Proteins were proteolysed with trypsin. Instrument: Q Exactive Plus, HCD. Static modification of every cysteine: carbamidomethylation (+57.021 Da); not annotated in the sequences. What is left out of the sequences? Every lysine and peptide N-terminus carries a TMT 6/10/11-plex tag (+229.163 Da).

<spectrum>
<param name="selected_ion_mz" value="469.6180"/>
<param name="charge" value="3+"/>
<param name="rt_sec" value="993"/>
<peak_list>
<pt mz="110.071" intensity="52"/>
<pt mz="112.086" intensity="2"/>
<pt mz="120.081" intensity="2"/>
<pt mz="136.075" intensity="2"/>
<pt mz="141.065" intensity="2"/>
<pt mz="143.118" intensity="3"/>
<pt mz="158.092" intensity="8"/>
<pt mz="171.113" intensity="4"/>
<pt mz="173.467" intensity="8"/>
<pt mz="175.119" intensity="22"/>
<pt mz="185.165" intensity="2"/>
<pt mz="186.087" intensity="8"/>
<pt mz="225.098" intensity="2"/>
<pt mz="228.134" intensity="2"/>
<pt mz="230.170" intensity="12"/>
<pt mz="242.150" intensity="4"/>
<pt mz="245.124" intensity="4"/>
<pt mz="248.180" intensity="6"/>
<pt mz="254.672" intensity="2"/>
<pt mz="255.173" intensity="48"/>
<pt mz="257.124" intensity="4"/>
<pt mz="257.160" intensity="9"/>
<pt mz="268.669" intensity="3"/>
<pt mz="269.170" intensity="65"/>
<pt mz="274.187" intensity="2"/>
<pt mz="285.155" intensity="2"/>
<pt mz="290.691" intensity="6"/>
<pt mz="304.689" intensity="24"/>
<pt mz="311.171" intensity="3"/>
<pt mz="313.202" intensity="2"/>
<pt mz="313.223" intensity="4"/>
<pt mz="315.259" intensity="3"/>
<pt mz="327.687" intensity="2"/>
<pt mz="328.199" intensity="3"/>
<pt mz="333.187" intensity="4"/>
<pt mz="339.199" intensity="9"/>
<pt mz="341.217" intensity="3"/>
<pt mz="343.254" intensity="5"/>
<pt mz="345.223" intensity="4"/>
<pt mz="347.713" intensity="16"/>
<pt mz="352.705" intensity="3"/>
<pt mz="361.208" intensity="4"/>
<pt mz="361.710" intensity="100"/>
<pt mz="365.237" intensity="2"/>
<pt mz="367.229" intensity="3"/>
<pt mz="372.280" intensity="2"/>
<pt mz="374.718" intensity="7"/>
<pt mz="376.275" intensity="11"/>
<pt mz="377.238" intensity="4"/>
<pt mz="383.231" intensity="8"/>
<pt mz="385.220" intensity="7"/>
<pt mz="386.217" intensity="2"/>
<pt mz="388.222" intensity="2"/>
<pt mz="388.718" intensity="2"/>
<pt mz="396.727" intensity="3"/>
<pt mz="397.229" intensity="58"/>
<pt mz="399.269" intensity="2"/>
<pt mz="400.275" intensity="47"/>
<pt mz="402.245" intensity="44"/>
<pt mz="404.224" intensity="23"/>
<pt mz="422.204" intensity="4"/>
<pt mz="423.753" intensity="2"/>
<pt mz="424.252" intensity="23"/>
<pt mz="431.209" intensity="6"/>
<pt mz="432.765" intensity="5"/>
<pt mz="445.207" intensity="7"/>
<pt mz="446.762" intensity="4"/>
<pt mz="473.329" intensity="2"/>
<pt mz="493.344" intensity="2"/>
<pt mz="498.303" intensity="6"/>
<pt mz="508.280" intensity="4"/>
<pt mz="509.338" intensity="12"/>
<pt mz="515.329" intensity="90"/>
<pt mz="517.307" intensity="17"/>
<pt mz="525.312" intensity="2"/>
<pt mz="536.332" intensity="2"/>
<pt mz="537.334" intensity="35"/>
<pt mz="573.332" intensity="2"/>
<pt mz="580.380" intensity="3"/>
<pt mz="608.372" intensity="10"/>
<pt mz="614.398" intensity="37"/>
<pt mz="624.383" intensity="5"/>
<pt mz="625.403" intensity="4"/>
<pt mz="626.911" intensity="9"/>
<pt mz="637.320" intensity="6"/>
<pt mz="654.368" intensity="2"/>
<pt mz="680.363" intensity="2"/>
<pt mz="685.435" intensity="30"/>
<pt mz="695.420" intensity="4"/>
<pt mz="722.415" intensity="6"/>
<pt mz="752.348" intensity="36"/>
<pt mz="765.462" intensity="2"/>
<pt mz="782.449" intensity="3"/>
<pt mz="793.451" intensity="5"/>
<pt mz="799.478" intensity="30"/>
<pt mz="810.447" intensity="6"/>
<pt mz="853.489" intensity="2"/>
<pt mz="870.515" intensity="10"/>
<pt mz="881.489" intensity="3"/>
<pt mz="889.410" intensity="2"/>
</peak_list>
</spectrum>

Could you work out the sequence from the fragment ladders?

Precursor m/z 469.6180 at 3+ works out to 1405.832 Da neutral mass.

y ladder from the C-terminus, baseline water + proton = 19.018:
y1 175.119: +156.101 = R
y2 274.187: +99.068 = V
y3 345.223: +71.036 = A
y4 402.245: +57.022 = G
y5 515.329: +113.084 = L/I
y6 614.398: +99.069 = V
y7 685.435: +71.037 = A
y8 799.478: +114.043 = N
y9 870.515: +71.037 = A
MH+ minus the last y ion: 536.32 = residues not identified by this step

b series, N-terminal residue first, counted from a proton (1.007):
b1 343.254: +342.247 = L/I with the terminal +229.16
b2 400.275: +57.021 = G
b3 537.334: +137.059 = H
b4 608.372: +71.038 = A
b5 722.415: +114.043 = N
b6 793.451: +71.036 = A

The matching sequence is LGHANAVLGAVR, which has a calculated mass of 1405.836 Da. Note that the steps do not separate L from I.

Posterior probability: 99%
Fragment assignments:
- y1, 175.119
- y2, 274.187
- y3, 345.223
- y4, 402.245
- y5, 515.329
- y6, 614.398
- y7, 685.435
- y8, 799.478
- y9, 870.515
- b1, 343.254
- b2, 400.275
- b3, 537.334
- b3^2+, 269.170
- b4, 608.372
- b4^2+, 304.689
- b5, 722.415
- b5^2+, 361.710
- b6, 793.451
- b6^2+, 397.229
- b7^2+, 446.762
- y1-NH3, 158.092
- y2-NH3, 257.160
- y3-NH3, 328.199
- y4-NH3, 385.220
- y5-NH3, 498.303
- y8-NH3, 782.449
- y9-NH3, 853.489
- b5-H2O^2+, 352.705
- b6-H2O^2+, 388.222
- b6-NH3^2+, 388.718
- a1, 315.259
- a2, 372.280
- a3, 509.338
- a4, 580.380
- int(AV-CO), 143.118
- int(AV), 171.113
- int(AN), 186.087
- int(GAV), 228.134
- int(LGA), 242.150
- int(ANA), 257.124
- int(NAV), 285.155
- int(AVLG), 341.217
- H immonium, 110.071
- R-NH3 immonium, 112.086
- tag ion, 230.170